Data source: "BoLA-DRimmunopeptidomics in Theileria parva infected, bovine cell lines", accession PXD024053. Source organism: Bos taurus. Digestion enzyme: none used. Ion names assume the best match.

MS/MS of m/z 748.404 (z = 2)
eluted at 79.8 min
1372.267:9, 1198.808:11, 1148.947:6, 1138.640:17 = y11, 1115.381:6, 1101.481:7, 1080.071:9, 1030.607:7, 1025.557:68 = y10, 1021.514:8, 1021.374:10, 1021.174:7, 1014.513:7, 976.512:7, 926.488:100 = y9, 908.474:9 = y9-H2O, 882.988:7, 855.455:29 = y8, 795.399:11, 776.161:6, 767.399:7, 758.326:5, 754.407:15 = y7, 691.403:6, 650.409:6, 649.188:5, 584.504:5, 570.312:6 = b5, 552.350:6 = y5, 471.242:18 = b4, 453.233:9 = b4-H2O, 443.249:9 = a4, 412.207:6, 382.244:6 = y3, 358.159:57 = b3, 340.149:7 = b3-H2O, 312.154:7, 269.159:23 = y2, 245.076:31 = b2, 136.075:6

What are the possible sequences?
1. EDLLVATSDGLLHL (0.99)

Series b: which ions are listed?
b2, b3, b4 and b5.